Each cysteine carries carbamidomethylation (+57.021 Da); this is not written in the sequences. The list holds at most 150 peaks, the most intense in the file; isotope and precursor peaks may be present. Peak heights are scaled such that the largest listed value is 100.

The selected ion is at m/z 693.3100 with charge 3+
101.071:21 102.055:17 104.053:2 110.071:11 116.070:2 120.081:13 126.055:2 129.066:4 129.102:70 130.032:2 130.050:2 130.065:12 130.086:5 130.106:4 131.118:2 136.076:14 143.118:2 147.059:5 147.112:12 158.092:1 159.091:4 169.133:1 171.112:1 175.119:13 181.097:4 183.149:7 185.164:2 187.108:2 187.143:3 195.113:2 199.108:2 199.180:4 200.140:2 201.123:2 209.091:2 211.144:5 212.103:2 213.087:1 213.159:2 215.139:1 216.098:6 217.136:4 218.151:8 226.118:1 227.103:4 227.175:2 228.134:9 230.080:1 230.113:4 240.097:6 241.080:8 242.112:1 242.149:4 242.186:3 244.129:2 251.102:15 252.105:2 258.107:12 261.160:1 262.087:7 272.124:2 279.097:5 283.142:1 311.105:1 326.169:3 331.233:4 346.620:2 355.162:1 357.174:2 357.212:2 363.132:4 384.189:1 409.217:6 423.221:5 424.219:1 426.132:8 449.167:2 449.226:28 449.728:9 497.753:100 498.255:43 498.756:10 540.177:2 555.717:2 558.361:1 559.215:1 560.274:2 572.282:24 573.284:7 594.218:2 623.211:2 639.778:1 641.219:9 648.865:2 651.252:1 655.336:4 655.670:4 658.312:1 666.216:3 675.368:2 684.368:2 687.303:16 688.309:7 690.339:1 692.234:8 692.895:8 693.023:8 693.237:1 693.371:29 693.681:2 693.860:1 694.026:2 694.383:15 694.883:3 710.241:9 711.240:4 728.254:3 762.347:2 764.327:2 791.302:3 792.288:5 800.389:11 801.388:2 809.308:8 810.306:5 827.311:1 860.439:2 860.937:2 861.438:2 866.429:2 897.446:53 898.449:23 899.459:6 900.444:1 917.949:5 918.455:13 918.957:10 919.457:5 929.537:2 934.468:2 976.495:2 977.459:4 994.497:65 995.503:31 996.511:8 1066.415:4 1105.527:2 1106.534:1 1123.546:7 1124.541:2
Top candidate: DYM[Oxidation]NTSVQEPPLDYSFR - firm
Elemental formula: C91H132N22O32S
Protein match: Leucine-rich repeat-containing protein 51 (LRRC51, Q96E66)
Species: Homo sapiens
Measured neutral mass: 2076.908 Da
Residues whose order the peaks leave open: D1-Y2, V7-Q8, S15-F16
Ions assigned: [(175.119, "y(1)"), (409.217, "y(3)"), (572.282, "y(4)"), (687.303, "y(5)"), (800.389, "y(6)"), (897.446, "y(7)"), (449.226, "y(7)²⁺"), (994.497, "y(8)"), (497.753, "y(8)²⁺"), (1123.546, "y(9)"), (279.097, "b(2)"), (426.132, "b(3)"), (540.177, "b(4)"), (641.219, "b(5)"), (728.254, "b(6)"), (158.092, "y(1)-NH3"), (976.495, "y(8)-H2O"), (1105.527, "y(9)-H2O"), (623.211, "b(5)-H2O"), (710.241, "b(6)-H2O"), (809.308, "b(7)-H2O"), (1066.415, "b(9)-H2O"), (251.102, "a(2)"), (183.149, "internal PL-CO"), (187.108, "internal SV"), (195.113, "internal PP"), (199.108, "internal EP-CO"), (200.140, "internal VQ-CO"), (209.091, "internal EP-H2O"), (211.144, "internal PL"), (216.098, "internal NT"), (227.103, "internal EP"), (228.134, "internal VQ"), (230.113, "internal QE-CO"), (240.097, "internal QE-H2O"), (258.107, "internal QE"), (262.087, "internal M[Oxidation]N"), (311.105, "internal YM[Oxidation]"), (326.169, "internal PLD"), (355.162, "internal QEP"), (357.174, "internal VQE"), (363.132, "internal M[Oxidation]NT"), (423.221, "internal PPLD"), (101.071, "Q immonium"), (102.055, "E immonium"), (104.053, "M immonium"), (120.081, "F immonium"), (136.076, "Y immonium"), (252.105, "a(2) 13C"), (449.728, "y(7)²⁺ 13C"), (498.255, "y(8)²⁺ 13C"), (498.756, "y(8)²⁺ 13C2"), (573.284, "y(4) 13C"), (688.309, "y(5) 13C"), (711.240, "b(6)-H2O 13C"), (801.388, "y(6) 13C"), (810.306, "b(7)-H2O 13C"), (898.449, "y(7) 13C"), (899.459, "y(7) 13C2"), (995.503, "y(8) 13C"), (996.511, "y(8) 13C2"), (1106.534, "y(9)-H2O 13C"), (1124.541, "y(9) 13C")]

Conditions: Derived from Homo sapiens. Sample details: material: ejaculated spermatozoa. Proteins were proteolysed with trypsin. Spectra were acquired by HCD fragmentation.